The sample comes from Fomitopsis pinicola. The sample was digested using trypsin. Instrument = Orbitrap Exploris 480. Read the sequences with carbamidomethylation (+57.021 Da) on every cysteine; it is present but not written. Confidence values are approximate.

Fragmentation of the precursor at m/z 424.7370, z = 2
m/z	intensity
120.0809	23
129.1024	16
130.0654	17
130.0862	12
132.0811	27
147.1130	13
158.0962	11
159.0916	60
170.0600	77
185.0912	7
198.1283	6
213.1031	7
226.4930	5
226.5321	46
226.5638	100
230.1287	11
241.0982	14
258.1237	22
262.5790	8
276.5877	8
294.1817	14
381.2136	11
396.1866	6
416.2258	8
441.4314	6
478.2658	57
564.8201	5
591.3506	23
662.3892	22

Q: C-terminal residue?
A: Lysine (K)

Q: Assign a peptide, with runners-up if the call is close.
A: WALPSFK
Posterior probability: 99%

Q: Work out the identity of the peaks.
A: 147.1130 [y1 +K] | 294.1817 [y2 +F] | 381.2136 [y3 +S] | 478.2658 [y4 +P] | 591.3506 [y5 +L] | 662.3892 [y6 +A] | 258.1237 [b2 +WA] | 129.1024 [y1-H2O] | 130.0862 [y1-NH3] | 230.1287 [a2] | 416.2258 [prec-NH3^2] | 185.0912 [internal PS] | 120.0809 [immonium F] | 159.0916 [immonium W]

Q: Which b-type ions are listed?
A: b2.

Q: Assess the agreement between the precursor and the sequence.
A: Compared with the calculated m/z (424.7369), the error amounts to +0.3 ppm.